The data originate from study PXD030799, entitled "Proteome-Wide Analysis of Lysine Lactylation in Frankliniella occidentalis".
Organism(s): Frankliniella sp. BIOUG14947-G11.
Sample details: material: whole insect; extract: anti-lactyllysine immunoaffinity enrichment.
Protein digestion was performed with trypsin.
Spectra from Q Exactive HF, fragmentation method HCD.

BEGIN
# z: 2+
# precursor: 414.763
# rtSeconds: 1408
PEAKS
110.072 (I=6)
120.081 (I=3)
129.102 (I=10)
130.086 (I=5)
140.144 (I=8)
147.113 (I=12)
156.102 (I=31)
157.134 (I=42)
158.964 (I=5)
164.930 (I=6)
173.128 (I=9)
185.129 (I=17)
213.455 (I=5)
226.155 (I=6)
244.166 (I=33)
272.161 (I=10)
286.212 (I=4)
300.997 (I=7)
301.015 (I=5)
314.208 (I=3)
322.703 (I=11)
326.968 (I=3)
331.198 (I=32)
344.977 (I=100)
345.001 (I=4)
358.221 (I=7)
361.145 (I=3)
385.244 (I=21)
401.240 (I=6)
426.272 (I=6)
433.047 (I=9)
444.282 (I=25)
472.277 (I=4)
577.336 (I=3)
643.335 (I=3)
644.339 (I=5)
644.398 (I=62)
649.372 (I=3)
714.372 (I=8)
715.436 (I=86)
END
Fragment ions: y6 715.436; y5 644.398; a2 157.134; y2 244.166; y3 331.198; y4 444.282; b3 385.244; b2 185.129; y1 147.113; y5++ 322.703; y1-H2O 129.102; internal AK[Lactyl] 272.161; y6++ 358.221; internal K[Lactyl]IS 401.240; y4-H2O 426.272; y2-H2O 226.155; y1-NH3 130.086; internal AK[Lactyl]IS 472.277; internal K[Lactyl]I-CO 286.212; internal K[Lactyl]I 314.208
Rank 1: LAK[Lactyl]ISPK
Estimated confidence: 0.75